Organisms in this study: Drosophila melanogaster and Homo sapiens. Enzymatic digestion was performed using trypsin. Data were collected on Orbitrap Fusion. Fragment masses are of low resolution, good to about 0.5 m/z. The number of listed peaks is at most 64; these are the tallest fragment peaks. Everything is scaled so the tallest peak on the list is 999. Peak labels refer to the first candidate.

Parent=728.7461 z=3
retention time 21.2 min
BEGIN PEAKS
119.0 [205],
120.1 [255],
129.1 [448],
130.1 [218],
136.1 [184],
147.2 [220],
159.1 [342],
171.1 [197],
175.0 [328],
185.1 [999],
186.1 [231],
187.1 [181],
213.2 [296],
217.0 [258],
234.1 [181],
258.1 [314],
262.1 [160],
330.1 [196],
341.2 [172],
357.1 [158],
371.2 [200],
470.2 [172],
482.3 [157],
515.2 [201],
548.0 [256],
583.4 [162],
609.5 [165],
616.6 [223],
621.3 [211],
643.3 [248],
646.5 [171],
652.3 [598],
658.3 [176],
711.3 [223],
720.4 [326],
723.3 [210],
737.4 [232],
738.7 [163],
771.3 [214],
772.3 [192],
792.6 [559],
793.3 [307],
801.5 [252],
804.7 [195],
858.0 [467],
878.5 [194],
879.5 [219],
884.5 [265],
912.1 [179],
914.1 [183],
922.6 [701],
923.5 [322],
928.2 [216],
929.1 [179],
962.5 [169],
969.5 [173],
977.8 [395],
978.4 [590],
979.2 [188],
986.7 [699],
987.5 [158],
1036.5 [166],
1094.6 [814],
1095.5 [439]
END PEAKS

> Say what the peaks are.
175.0 y1 | 515.2 y5 | 258.1 y5(2+) | 643.3 y6 | 771.3 y7 | 884.5 y8 | 1094.6 y10 | 548.0 y10(2+) | 616.6 y11(2+) | 737.4 y13(2+) | 801.5 y14(2+) | 858.0 y15(2+) | 922.6 y16(2+) | 986.7 y17(2+) | 658.3 y17(3+) | 1036.5 y18(2+) | 213.2 b2 | 341.2 b3 | 470.2 b4 | 583.4 b5 | 711.3 b6 | 185.1 a2 | 1095.5 y10 M+1

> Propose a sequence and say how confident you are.
LVQEIQQNHPLLQQAAVVR (firm)

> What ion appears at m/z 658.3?
m/z 658.3 is due to y17(3+), that is, the last 17 residues (QEIQQNHPLLQQAAVVR), charge 3+.

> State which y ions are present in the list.
y1, y5, y6, y7, y8, y10, y11, y13, y14, y15, y16, y17 and y18.

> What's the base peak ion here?
You are looking at a2 at m/z 185.1, which corresponds to the first 2 residues (LV), charge 1+, minus CO.